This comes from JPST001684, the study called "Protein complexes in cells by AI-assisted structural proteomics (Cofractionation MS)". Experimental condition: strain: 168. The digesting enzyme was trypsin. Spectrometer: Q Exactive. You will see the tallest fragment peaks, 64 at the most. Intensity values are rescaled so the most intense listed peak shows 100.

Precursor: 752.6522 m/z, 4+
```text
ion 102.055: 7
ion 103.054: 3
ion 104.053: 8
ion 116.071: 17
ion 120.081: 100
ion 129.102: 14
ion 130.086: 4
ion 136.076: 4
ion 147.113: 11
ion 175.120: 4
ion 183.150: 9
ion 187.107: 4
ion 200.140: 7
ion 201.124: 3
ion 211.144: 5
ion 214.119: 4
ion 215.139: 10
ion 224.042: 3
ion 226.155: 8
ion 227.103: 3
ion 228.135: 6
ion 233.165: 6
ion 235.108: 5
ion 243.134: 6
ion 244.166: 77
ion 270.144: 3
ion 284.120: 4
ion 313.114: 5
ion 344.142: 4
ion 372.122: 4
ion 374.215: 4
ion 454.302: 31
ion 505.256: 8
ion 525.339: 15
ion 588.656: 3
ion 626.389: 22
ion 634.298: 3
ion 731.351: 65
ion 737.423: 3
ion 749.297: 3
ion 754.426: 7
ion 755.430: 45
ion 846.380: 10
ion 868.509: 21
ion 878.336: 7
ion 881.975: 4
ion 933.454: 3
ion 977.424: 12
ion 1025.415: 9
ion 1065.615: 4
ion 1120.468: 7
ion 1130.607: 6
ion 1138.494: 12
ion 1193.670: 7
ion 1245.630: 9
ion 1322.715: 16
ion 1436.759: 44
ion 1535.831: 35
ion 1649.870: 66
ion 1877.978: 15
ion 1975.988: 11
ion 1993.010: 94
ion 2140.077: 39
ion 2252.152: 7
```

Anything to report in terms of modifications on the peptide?
No, none.

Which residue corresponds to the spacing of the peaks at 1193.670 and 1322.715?
The residue mass of glutamate (E) is 129.043, which matches the gap of 129.045.

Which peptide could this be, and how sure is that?
LRNIRPVSEQENVNIDDFLETAPIPK
Match confidence: 99%

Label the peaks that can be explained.
102.055 -> immonium E, 120.081 -> immonium F, 129.102 -> y1-H2O, 130.086 -> y1-NH3, 147.113 -> y1, 183.150 -> PI-CO internal, 187.107 -> VS internal, 200.140 -> NI-CO internal, 211.144 -> PI internal, 214.119 -> NV internal, 215.139 -> LE-CO internal, 226.155 -> y2-H2O, 228.135 -> NI internal, 243.134 -> LE internal, 244.166 -> y2, 270.144 -> TAP internal, 344.142 -> IDD internal, 454.302 -> y4, 525.339 -> y5, 626.389 -> y6, 737.423 -> y7-H2O, 755.430 -> y7, 868.509 -> y8, 881.975 -> b15 2+, 1065.615 -> b9, 1130.607 -> y10, 1193.670 -> b10, 1245.630 -> y11, 1322.715 -> b11, 1436.759 -> b12, 1535.831 -> b13, 1649.870 -> b14, 1877.978 -> b16, 1975.988 -> b17-NH3, 1993.010 -> b17, 2140.077 -> b18

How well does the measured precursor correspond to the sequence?
Referenced to the computed m/z of 752.6516, the error is +0.7 ppm.

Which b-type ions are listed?
b9, b10, b11, b12, b13, b14, b15, b16, b17 and b18.

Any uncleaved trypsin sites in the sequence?
Missed sites: 1, after R2.